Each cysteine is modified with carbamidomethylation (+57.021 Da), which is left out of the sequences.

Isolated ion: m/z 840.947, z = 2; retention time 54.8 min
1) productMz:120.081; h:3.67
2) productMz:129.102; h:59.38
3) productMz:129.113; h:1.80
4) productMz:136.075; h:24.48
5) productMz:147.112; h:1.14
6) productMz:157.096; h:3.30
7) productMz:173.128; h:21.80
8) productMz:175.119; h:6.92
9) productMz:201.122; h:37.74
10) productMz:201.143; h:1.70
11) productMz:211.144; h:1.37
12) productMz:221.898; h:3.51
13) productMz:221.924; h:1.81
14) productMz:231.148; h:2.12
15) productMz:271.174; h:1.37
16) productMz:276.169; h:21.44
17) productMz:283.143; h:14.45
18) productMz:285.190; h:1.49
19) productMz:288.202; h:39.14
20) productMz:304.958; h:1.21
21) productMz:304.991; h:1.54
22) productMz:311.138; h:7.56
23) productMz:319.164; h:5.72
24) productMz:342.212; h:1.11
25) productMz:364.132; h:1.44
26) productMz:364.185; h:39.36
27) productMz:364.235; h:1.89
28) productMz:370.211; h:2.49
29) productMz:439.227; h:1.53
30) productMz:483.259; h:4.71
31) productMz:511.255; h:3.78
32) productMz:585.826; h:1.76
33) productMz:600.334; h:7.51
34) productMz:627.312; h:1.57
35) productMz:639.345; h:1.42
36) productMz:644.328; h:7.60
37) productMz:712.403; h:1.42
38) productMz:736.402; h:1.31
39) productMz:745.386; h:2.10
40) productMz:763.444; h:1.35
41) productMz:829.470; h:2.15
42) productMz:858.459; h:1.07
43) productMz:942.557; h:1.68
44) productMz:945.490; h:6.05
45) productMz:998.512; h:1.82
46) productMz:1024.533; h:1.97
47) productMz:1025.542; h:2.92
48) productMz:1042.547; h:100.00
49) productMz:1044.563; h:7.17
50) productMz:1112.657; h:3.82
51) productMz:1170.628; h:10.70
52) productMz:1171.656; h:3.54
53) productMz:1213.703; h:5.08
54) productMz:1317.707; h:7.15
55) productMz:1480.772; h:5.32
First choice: TVYFKPSLTPSGDLR, 99%
Theoretical neutral mass: 1679.8883 Da | Explained intensity: 74% | Bond coverage: 10 of 14 | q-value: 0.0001 | Protein match: Nuclear pore complex protein Nup153 (Nup153, E9Q3G8) | Position in protein: 381-395 | Species: Mus musculus | Observed mass: 1679.879 Da
Fragment annotation:
120.081	imm(F)
129.113	imm(R)
136.075	imm(Y)
173.128	a2+
175.119	y1+
201.122	b2+
271.174	y2-NH3+
276.169	int(FK)
283.143	int(YF-CO)
288.202	y2+
311.138	int(YF)
364.185	b3+
483.259	a4+
511.255	b4+
585.826	y11++
627.312	y6-NH3+
639.345	b5+
644.328	y6+
736.402	b6+
745.386	y7+
858.459	y8+
945.490	y9+
1024.533	y10-H2O+
1042.547	y10+
1170.628	y11+
1317.707	y12+
1480.772	y13+
Likely also present: GVVGGVTGIITKPVEGAK, 2+, precursor 841.49. Ions: y1+ 147.112, b2+ 157.096, y6+ 600.334, y8+ 829.470, y9+ 942.557, y11+ 1112.657, y12+ 1213.703

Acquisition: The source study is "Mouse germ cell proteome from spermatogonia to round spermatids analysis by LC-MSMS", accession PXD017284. The sample was taken from Mus musculus. The sample: material: male germ cells; fraction: fraction 5. Digestion protease: trypsin. MS2 spectra: HCD, acquired on Q Exactive HF.